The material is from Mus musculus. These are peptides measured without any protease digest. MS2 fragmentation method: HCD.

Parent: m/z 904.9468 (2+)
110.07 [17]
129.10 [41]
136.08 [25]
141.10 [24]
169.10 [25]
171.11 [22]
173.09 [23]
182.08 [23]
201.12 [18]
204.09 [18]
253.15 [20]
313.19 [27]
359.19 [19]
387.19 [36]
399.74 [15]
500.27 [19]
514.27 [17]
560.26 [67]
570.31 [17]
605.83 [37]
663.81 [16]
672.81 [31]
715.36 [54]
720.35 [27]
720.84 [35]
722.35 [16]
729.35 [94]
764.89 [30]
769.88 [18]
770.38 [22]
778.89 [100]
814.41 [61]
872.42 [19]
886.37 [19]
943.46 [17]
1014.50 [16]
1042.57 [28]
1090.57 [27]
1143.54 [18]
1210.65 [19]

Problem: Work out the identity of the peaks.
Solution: 136.08 (Imm-Y) | 171.11 (int. VA) | 173.09 (b2) | 182.08 (y1) | 201.12 (int. SL) | 514.27 (int. NDRK) | 663.81 (b13-H2O++) | 672.81 (b13++) | 720.35 (b14-H2O++) | 720.84 (b14-NH3++) | 729.35 (b14++) | 769.88 (b15-H2O++) | 770.38 (b15-NH3++) | 778.89 (b15++) | 814.41 (b16++) | 872.42 (b8) | 943.46 (b9) | 1014.50 (b10) | 1143.54 (b11)

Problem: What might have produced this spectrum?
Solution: ATGNDRKEAAENSLVAY, 99%

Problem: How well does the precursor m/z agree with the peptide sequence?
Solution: The mass error is +5.0 ppm, as the calculated m/z is 904.9423.

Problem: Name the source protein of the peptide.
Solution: 14-3-3 protein epsilon (Ywhae, P62259), residues 136 to 152.

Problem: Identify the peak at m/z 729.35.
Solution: The ion b14++ gives the peak at m/z 729.35; it corresponds to the first 14 residues (ATGNDRKEAAENSL), charge 2+.

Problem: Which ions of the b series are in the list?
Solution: b2, b8, b9, b10, b11, b13, b14, b15 and b16.